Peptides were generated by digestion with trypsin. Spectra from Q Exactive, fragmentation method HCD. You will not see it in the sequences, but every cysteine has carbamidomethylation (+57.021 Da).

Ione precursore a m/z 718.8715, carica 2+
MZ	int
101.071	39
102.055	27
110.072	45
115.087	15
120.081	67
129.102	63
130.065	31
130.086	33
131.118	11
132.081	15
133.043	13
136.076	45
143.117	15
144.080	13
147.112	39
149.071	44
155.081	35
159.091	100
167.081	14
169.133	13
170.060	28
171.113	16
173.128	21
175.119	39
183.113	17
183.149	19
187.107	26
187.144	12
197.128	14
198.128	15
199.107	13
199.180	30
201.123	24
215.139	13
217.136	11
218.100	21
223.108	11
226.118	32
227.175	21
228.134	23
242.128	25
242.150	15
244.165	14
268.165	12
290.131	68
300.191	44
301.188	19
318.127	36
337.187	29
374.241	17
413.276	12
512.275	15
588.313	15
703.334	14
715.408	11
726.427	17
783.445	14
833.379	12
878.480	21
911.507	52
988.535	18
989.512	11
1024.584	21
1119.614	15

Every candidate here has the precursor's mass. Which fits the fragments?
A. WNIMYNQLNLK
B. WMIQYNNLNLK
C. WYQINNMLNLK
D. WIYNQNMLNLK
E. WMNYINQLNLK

WMIQYNNLNLK, listed as B.

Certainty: 99%
Fragment matches:
immonium W 159.091
a2 290.131
y1-H2O 129.102
immonium Y 136.076
y1 147.112
immonium Q 101.071
b2 318.127
y1-NH3 130.086
y7 878.480
y5^2 301.188
y3 374.241
y9 1119.614
y8-NH3 989.512
y6 715.408